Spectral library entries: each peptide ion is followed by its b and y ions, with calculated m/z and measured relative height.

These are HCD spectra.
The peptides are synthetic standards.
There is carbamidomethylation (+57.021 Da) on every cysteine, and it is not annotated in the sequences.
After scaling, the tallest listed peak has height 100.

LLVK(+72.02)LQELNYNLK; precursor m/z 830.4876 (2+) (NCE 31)
m/z 147.11 intensidad 17 = y1+
m/z 227.18 intensidad 100 = b2+
m/z 260.20 intensidad 15 = y2+
m/z 326.24 intensidad 9 = b3+
m/z 374.24 intensidad 8 = y3+
m/z 505.32 intensidad 4 = b8++
m/z 526.36 intensidad 23 = b4+
m/z 537.30 intensidad 23 = y4+
m/z 639.44 intensidad 9 = b5+
m/z 651.35 intensidad 25 = y5+
m/z 667.87 intensidad 3 = y10++
m/z 717.40 intensidad 6 = y11++
m/z 764.43 intensidad 26 = y6+
m/z 767.50 intensidad 3 = b6+
m/z 893.47 intensidad 27 = y7+
m/z 896.55 intensidad 3 = b7+
m/z 1009.63 intensidad 1 = b8+
m/z 1021.53 intensidad 42 = y8+
m/z 1134.62 intensidad 50 = y9+
m/z 1334.73 intensidad 27 = y10+
m/z 1433.80 intensidad 11 = y11+
m/z 1546.88 intensidad 1 = y12+

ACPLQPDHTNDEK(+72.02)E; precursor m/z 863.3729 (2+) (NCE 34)
m/z 148.06 intensidad 14 = y1+
m/z 348.18 intensidad 73 = y2+
m/z 944.40 intensidad 29 = y7+
m/z 1156.48 intensidad 100 = y9+
m/z 1397.62 intensidad 25 = y11+
m/z 1494.67 intensidad 44 = y12+

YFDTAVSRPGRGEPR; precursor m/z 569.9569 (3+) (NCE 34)
m/z 175.12 intensidad 67 = y1+
m/z 272.17 intensidad 100 = y2+
m/z 311.14 intensidad 13 = b2+
m/z 384.71 intensidad 9 = y7++
m/z 426.17 intensidad 6 = b3+
m/z 458.24 intensidad 7 = y4+
m/z 506.28 intensidad 15 = y9++
m/z 555.81 intensidad 8 = y10++
m/z 591.33 intensidad 13 = y11++
m/z 641.85 intensidad 23 = y12++
m/z 699.37 intensidad 54 = y13++
m/z 718.85 intensidad 57 = b13++
m/z 768.41 intensidad 5 = y7+
m/z 772.90 intensidad 31 = y14++
m/z 940.45 intensidad 9 = b8+
m/z 1011.54 intensidad 4 = y9+

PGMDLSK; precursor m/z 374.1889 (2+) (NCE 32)
m/z 147.11 intensidad 100 = y1+
m/z 155.08 intensidad 23 = b2+
m/z 234.14 intensidad 29 = y2+
m/z 286.12 intensidad 5 = b3+
m/z 347.23 intensidad 19 = y3+
m/z 401.15 intensidad 26 = b4+
m/z 462.26 intensidad 8 = y4+
m/z 514.23 intensidad 7 = b5+
m/z 593.30 intensidad 17 = y5+
m/z 601.27 intensidad 3 = b6+
m/z 650.32 intensidad 78 = y6+

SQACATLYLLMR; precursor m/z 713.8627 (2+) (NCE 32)
m/z 175.12 intensidad 100 = y1+
m/z 216.10 intensidad 30 = b2+
m/z 287.14 intensidad 55 = b3+
m/z 306.16 intensidad 27 = y2+
m/z 419.24 intensidad 34 = y3+
m/z 455.26 intensidad 5 = y7++
m/z 532.33 intensidad 12 = y4+
m/z 570.80 intensidad 20 = y9++
m/z 606.32 intensidad 17 = y10++
m/z 695.39 intensidad 29 = y5+
m/z 808.47 intensidad 18 = y6+
m/z 980.56 intensidad 14 = y8+
m/z 1140.59 intensidad 21 = y9+
m/z 1211.63 intensidad 100 = y10+

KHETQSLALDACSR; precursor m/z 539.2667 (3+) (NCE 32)
m/z 175.12 intensidad 38 = y1+
m/z 262.15 intensidad 21 = y2+
m/z 266.16 intensidad 7 = b2+
m/z 356.17 intensidad 8 = b6++
m/z 412.72 intensidad 22 = b7++
m/z 422.18 intensidad 12 = y3+
m/z 448.24 intensidad 13 = b8++
m/z 453.23 intensidad 1 = y8++
m/z 493.22 intensidad 62 = y4+
m/z 496.25 intensidad 12 = b4+
m/z 608.25 intensidad 100 = y5+
m/z 624.31 intensidad 10 = b5+
m/z 711.34 intensidad 30 = b6+
m/z 721.33 intensidad 59 = y6+
m/z 721.34 intensidad 59 = b13++
m/z 792.37 intensidad 87 = y7+
m/z 824.43 intensidad 17 = b7+
m/z 895.46 intensidad 31 = b8+
m/z 992.48 intensidad 4 = y9+
m/z 1008.55 intensidad 4 = b9+

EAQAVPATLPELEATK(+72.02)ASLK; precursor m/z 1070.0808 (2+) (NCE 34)
m/z 147.11 intensidad 18 = y1+
m/z 201.09 intensidad 19 = b2+
m/z 329.15 intensidad 98 = b3+
m/z 347.23 intensidad 9 = y3+
m/z 400.18 intensidad 100 = b4+
m/z 418.27 intensidad 7 = y4+
m/z 499.25 intensidad 13 = b5+
m/z 618.38 intensidad 10 = y5+
m/z 719.43 intensidad 22 = y6+
m/z 790.47 intensidad 19 = y7+
m/z 919.51 intensidad 14 = y8+
m/z 1032.59 intensidad 8 = y9+
m/z 1258.69 intensidad 89 = y11+
m/z 1640.91 intensidad 96 = y15+

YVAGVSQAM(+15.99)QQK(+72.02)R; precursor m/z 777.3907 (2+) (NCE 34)
m/z 175.12 intensidad 100 = y1+
m/z 263.14 intensidad 35 = b2+
m/z 334.18 intensidad 10 = b3+
m/z 375.24 intensidad 20 = y2+
m/z 391.20 intensidad 51 = b4+
m/z 490.27 intensidad 41 = b5+
m/z 631.35 intensidad 10 = y4+
m/z 1051.49 intensidad 40 = b10+
m/z 1179.55 intensidad 25 = b11+

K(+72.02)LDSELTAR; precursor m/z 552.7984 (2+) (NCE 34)
m/z 175.12 intensidad 8 = y1+
m/z 246.16 intensidad 3 = y2+
m/z 314.21 intensidad 8 = b2+
m/z 347.20 intensidad 6 = y3+
m/z 429.23 intensidad 8 = b3+
m/z 460.29 intensidad 11 = y4+
m/z 516.27 intensidad 1 = b4+
m/z 589.33 intensidad 5 = y5+
m/z 645.31 intensidad 1 = b5+
m/z 676.36 intensidad 29 = y6+
m/z 791.39 intensidad 100 = y7+
m/z 904.47 intensidad 36 = y8+

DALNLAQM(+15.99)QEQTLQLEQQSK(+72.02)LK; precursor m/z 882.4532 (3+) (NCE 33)
m/z 147.11 intensidad 33 = y1+
m/z 187.07 intensidad 29 = b2+
m/z 260.20 intensidad 32 = y2+
m/z 300.16 intensidad 29 = b3+
m/z 414.20 intensidad 49 = b4+
m/z 460.31 intensidad 27 = y3+
m/z 527.28 intensidad 42 = b5+
m/z 547.34 intensidad 65 = y4+
m/z 598.32 intensidad 17 = b6+
m/z 675.40 intensidad 32 = y5+
m/z 726.38 intensidad 10 = b7+
m/z 803.46 intensidad 46 = y6+
m/z 873.41 intensidad 16 = b8+
m/z 932.50 intensidad 100 = y7+
m/z 1001.47 intensidad 6 = b9+
m/z 1045.59 intensidad 86 = y8+
m/z 1130.51 intensidad 10 = b10+
m/z 1173.65 intensidad 55 = y9+
m/z 1286.73 intensidad 20 = y10+
m/z 1359.62 intensidad 7 = b12+
m/z 1387.78 intensidad 20 = y11+

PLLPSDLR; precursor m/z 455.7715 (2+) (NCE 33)
m/z 175.12 intensidad 19 = y1+
m/z 211.14 intensidad 95 = b2+
m/z 288.20 intensidad 96 = y2+
m/z 294.16 intensidad 8 = y5++
m/z 324.23 intensidad 8 = b3+
m/z 403.23 intensidad 3 = y3+
m/z 490.26 intensidad 4 = y4+
m/z 587.31 intensidad 100 = y5+
m/z 700.40 intensidad 51 = y6+
m/z 813.48 intensidad 25 = y7+

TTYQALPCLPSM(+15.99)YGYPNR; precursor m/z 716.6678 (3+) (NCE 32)
m/z 175.12 intensidad 100 = y1+
m/z 203.10 intensidad 23 = b2+
m/z 289.16 intensidad 14 = y2+
m/z 385.19 intensidad 20 = y6++
m/z 386.21 intensidad 72 = y3+
m/z 494.22 intensidad 13 = b4+
m/z 502.22 intensidad 28 = y8++
m/z 549.28 intensidad 12 = y4+
m/z 550.75 intensidad 93 = y9++
m/z 565.26 intensidad 71 = b5+
m/z 606.30 intensidad 65 = y5+
m/z 769.36 intensidad 25 = y6+
m/z 775.40 intensidad 5 = b7+
m/z 916.40 intensidad 35 = y7+
m/z 1003.43 intensidad 12 = y8+
m/z 1023.97 intensidad 2 = y17++
m/z 1048.51 intensidad 26 = b9+
m/z 1100.48 intensidad 75 = y9+
m/z 1213.57 intensidad 24 = y10+
m/z 1373.60 intensidad 2 = y11+